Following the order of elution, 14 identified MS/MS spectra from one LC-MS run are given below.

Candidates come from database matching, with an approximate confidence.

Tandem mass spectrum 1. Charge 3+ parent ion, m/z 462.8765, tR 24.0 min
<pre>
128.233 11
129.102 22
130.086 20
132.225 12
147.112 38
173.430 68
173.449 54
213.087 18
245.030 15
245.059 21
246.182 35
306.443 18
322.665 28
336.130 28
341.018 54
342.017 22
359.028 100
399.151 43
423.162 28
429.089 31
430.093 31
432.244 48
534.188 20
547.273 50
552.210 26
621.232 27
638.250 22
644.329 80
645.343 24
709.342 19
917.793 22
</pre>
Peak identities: 644.329 y6, 547.273 y5, 432.244 y4, 399.151 internal PDGE, 147.112 y1, 246.182 y2, 322.665 y6++, 336.130 b3-NH3, 423.162 b4-NH3, 552.210 b5-NH3, 129.102 y1-H2O, 638.250 b6-H2O, 130.086 y1-NH3
ID: QSHSESSPDGEVK
Probability correct: 90%
Error: +1.3 ppm; Explained intensity: 45%; Protein's organism: Mus musculus; Neutral mass: 1385.608 Da

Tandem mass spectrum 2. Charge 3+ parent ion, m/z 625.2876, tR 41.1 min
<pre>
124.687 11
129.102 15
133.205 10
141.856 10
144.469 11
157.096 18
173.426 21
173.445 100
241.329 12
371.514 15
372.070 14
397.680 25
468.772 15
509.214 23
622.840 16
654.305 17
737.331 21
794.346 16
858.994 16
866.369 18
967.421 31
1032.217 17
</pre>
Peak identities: 967.421 y8, 397.680 b6++, 509.214 y4, 737.331 y6, 866.369 y7, 794.346 b6
ID: ERHNQELTEEVC[+57.0215]SSR
Probability correct: 90%
Error: +1.4 ppm; Explained intensity: 29%; Protein's organism: Mus musculus; Neutral mass: 1872.841 Da

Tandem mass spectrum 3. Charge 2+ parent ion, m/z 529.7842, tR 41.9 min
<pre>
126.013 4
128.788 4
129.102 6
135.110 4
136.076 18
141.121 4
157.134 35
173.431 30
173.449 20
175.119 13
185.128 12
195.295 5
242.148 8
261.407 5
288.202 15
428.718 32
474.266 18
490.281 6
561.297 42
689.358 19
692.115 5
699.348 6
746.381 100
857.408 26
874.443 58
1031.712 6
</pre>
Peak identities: 746.381 y7, 874.443 y8, 561.297 y5, 157.134 a2, 428.718 y8-H2O++, 857.408 y8-NH3, 689.358 y6, 474.266 y4, 288.202 y2, 175.119 y1, 185.128 b2, 242.148 internal LQ
ID: ALQGQSGELR
Probability correct: 99%
Error: +2.1 ppm; Explained intensity: 75%; Protein's organism: Mus musculus; Neutral mass: 1057.554 Da

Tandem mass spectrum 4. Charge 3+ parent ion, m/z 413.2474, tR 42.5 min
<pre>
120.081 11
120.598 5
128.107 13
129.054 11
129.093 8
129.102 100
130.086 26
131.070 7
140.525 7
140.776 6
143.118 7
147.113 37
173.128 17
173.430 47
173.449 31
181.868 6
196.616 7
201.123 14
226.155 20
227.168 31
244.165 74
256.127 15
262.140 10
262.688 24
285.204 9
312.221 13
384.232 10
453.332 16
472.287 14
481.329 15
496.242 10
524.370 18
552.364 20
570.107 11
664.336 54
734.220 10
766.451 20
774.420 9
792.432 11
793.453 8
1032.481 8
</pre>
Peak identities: 129.102 y1-H2O, 244.165 y2, 147.113 y1, 130.086 y1-NH3, 552.364 b5, 226.155 y2-H2O, 766.451 b7, 524.370 a5, 453.332 a4, 481.329 b4, 285.204 b2
ID: RKPVAVDLDPK
Probability correct: 99%
Error: +1.1 ppm; Explained intensity: 45%; Protein's organism: Mus musculus; Neutral mass: 1236.720 Da

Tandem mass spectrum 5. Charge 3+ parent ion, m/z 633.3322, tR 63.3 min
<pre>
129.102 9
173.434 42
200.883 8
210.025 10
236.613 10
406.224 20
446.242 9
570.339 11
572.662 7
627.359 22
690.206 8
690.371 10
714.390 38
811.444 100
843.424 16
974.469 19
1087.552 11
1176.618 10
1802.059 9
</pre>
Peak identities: 811.444 y8, 714.390 b6, 627.359 y6, 406.224 y8++, 974.469 b8, 843.424 b7, 1087.552 b9, 570.339 y5
ID: LKQSQEEMLPSGPAVQR
Probability correct: 90%
Error: +1.1 ppm; Explained intensity: 64%; Protein's organism: Mus musculus; Neutral mass: 1896.975 Da

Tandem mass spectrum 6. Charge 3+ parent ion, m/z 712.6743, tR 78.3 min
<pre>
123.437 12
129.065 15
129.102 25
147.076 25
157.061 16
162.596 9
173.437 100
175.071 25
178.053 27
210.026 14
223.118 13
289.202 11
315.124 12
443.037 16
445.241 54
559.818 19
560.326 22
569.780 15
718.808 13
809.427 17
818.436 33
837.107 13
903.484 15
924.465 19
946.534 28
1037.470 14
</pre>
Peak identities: 445.241 y4, 818.436 y7, 946.534 y8, 129.102 y1-H2O, 147.076 a2, 175.071 b2, 809.427 y15++, 157.061 b2-H2O
ID: SSDGGDGEGSELVKPLYPSNK
Probability correct: 90%
Error: -0.4 ppm; Explained intensity: 38%; Protein's organism: Mus musculus; Neutral mass: 2135.001 Da

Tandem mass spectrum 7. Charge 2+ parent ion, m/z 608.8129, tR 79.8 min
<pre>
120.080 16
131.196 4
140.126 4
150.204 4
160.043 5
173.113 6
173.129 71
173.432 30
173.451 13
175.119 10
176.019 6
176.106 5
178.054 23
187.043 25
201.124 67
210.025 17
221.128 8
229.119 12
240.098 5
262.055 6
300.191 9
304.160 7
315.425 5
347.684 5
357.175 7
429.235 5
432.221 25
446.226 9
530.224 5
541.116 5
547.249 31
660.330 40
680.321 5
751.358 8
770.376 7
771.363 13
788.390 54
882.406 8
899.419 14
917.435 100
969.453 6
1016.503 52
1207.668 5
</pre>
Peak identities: 917.435 y7, 173.129 a2, 201.124 b2, 788.390 y6, 1016.503 y8, 660.330 y5, 547.249 y4, 432.221 y3, 899.419 y7-H2O, 771.363 y6-NH3, 229.119 internal VE, 175.119 y1, 300.191 b3, 770.376 y6-H2O, 357.175 internal VEQ, 304.160 y2, 429.235 b4, 530.224 y4-NH3
ID: SLVEQLDQER
Probability correct: 99%
Error: +1.4 ppm; Explained intensity: 69%; Protein's organism: Mus musculus; Neutral mass: 1215.611 Da

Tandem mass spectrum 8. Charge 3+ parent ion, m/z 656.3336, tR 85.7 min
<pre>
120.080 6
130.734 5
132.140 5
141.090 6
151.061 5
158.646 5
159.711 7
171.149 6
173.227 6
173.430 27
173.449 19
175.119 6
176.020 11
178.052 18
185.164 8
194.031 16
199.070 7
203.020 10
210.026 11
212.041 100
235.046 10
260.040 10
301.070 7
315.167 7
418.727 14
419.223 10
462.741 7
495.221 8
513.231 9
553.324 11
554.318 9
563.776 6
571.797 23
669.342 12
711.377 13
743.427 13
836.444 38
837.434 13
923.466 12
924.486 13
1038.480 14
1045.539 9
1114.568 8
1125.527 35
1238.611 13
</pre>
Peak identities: 836.444 y7, 1125.527 y10, 418.727 y7++, 1238.611 y11, 923.466 y8, 669.342 y12++, 553.324 y4, 513.231 b5-H2O, 199.070 b2-H2O, 315.167 internal SIN, 175.119 y1
ID: ESINSVVISDSPADLHQR
Probability correct: 90%
Error: +1.7 ppm; Explained intensity: 27%; Protein's organism: Mus musculus; Neutral mass: 1965.979 Da

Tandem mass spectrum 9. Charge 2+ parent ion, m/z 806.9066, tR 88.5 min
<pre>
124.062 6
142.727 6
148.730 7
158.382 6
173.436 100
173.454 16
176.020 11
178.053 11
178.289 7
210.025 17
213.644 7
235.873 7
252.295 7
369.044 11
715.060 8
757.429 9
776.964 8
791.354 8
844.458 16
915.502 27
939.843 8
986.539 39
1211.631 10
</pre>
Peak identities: 986.539 y10, 915.502 y9, 844.458 y8, 1211.631 y13, 757.429 y7
ID: [+42.0106]-ASGSGPGAAASANLNAVR
Probability correct: 90%
Error: +1.3 ppm; Explained intensity: 29%; Protein's organism: Mus musculus; Neutral mass: 1611.799 Da

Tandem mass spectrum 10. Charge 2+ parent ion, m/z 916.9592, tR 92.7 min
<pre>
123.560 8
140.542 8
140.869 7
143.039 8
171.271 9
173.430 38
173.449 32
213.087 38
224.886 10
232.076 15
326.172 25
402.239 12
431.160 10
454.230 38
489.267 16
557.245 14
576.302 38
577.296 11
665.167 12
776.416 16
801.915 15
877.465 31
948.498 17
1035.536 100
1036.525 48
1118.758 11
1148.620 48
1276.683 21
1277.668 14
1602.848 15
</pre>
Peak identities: 1035.536 y11, 1148.620 y12, 576.302 y6, 213.087 internal PD, 454.230 internal PDLQ, 877.465 y9, 326.172 internal PDL, 1276.683 y13, 948.498 y10, 776.416 y8, 489.267 y5, 232.076 b2, 557.245 b5, 402.239 y4
ID: AC[+57.0215]PDLQLSATSISSGPTK
Probability correct: 99%
Error: +2.9 ppm; Explained intensity: 63%; Protein's organism: Mus musculus; Neutral mass: 1831.904 Da

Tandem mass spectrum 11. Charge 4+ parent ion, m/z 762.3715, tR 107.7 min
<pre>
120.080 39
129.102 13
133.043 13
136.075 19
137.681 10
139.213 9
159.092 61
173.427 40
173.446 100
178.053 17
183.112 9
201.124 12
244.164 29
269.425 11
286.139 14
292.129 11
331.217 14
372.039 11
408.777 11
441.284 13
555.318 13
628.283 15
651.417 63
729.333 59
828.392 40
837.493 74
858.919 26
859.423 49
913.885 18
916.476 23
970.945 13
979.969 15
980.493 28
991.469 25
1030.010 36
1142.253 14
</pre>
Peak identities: 837.493 b7, 651.417 b6, 159.092 immonium W, 729.333 y6, 828.392 y7, 244.164 y2, 991.469 y8, 136.075 immonium Y, 628.283 y5, 129.102 y1-H2O, 133.043 immonium C(cam), 441.284 b4, 201.124 internal SL, 292.129 internal QY, 183.112 internal SL-H2O
ID: KLQAPLWPSSLGITDC[+57.0215]C[+57.0215]QYVTSC[+57.0215]HPK
Probability correct: 90%
Error: +1.9 ppm; Explained intensity: 47%; Protein's organism: Mus musculus; Neutral mass: 3045.457 Da

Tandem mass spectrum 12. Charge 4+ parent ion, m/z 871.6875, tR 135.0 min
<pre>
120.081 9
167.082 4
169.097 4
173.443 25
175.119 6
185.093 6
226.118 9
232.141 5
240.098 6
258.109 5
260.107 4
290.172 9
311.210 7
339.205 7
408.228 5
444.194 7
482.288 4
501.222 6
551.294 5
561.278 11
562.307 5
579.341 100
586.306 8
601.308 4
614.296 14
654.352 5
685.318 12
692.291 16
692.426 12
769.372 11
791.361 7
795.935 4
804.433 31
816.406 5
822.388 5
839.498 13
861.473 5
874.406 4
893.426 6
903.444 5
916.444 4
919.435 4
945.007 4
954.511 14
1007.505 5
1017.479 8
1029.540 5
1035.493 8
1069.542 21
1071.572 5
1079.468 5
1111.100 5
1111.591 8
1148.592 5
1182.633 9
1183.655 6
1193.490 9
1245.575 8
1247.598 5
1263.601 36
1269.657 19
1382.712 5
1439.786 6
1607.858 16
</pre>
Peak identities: 579.341 y5, 1263.601 b12, 804.433 y15++, 1069.542 y9, 1269.657 y11, 1607.858 y15, 614.296 internal PSMQGL, 954.511 y8, 839.498 y7, 692.426 y6, 561.278 b5-H2O, 120.081 immonium F, 290.172 y5++, 226.118 internal PAG, 1182.633 y10, 1017.479 b10-H2O, 1035.493 b10, 1245.575 b12-H2O, 444.194 internal PSMQ, 339.205 internal GLPA, 175.119 y1, 1439.786 y13, 185.093 internal PS, 240.098 b2-H2O, 903.444 b9-H2O, 816.406 b8-H2O, 1148.592 b11, 408.228 y3-NH3, 258.109 b2, 562.307 y5-NH3, 167.082 internal PS-H2O, 945.007 y18-NH3++, 169.097 internal PA, 260.107 internal MQ, 482.288 y4
ID: EQLAHPASSNLDPSMQGLPAGLSLDDFIPGHLR
Probability correct: 90%
Error: -1.2 ppm; Explained intensity: 69%; Protein's organism: Mus musculus; Neutral mass: 3482.721 Da

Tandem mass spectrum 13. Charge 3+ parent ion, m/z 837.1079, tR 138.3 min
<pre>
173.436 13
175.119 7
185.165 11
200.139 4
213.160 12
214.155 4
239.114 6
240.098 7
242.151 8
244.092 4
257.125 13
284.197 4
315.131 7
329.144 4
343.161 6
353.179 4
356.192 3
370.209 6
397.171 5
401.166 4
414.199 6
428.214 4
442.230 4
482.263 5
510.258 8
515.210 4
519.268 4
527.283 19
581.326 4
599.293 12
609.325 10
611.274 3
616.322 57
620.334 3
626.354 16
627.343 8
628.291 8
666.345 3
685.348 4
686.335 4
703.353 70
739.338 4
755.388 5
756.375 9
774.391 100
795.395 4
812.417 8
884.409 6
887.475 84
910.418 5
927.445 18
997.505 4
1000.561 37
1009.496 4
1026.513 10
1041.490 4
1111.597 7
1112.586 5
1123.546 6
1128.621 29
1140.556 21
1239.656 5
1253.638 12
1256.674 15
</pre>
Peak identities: 774.391 y7, 887.475 y8, 703.353 y6, 616.322 y5, 1000.561 y9, 1128.621 y10, 1140.556 b11, 527.283 b5, 927.445 b9, 626.354 b6, 1256.674 y11, 257.125 internal QQ, 599.293 y5-NH3, 1253.638 b12, 213.160 b2, 185.165 a2, 1026.513 b10, 609.325 b6-NH3, 756.375 y7-H2O, 510.258 b5-NH3, 812.417 b8, 242.151 internal IQ, 315.131 internal ANE, 1111.597 y10-NH3, 175.119 y1, 343.161 internal NEV, 370.209 internal IQQ, 414.199 internal ANEV, 1239.656 y11-NH3, 910.418 b9-NH3, 442.230 internal DVNI, 519.268 y4, 401.166 internal VGED, 244.092 internal NE, 428.214 internal LANE, 795.395 b8-NH3, 685.348 y6-H2O, 214.155 internal IQ-CO, 329.144 internal DVN, 284.197 b3, 356.192 internal NIQ, 620.334 y11-NH3++, 666.345 b7-NH3
ID: VLANEVGEDVNIQQLLASPGTWR
Probability correct: 99%
Error: +1.8 ppm; Explained intensity: 86%; Protein's organism: Mus musculus; Neutral mass: 2508.302 Da

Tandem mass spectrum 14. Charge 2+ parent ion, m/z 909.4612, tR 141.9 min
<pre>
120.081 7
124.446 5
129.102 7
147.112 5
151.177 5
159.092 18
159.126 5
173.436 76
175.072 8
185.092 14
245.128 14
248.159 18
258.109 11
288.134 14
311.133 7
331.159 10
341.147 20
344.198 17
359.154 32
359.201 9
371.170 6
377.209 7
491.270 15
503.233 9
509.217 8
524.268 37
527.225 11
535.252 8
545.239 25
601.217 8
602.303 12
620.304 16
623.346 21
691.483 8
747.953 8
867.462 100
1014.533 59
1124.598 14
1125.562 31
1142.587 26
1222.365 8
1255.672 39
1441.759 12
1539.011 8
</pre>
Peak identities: 867.462 y7, 1014.533 y8, 1255.672 y10, 524.268 y4, 359.154 b4-H2O, 1125.562 y9-NH3, 1142.587 y9, 545.239 b5-H2O, 623.346 y5, 159.092 immonium W, 248.159 y2, 344.198 internal PFV, 620.304 internal PFVFE, 491.270 internal FPFV, 1124.598 y9-H2O, 288.134 internal TW, 245.128 internal FP, 1441.759 y11, 258.109 b3-H2O, 175.072 b2, 129.102 y1-H2O, 377.209 y3, 120.081 immonium F, 147.112 y1
ID: SSTTWLQFPFVFETK
Probability correct: 99%
Error: +2.3 ppm; Explained intensity: 69%; Protein's organism: Mus musculus; Neutral mass: 1816.908 Da

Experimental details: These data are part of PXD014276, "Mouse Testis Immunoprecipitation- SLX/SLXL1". The sample was obtained from Mus musculus. Conditions of this sample: material: testis lysate; treatment: SLX/SLXL1 antibody immunoprecipitation. Digestion of the proteins employed trypsin. Fragmentation was done with HCD.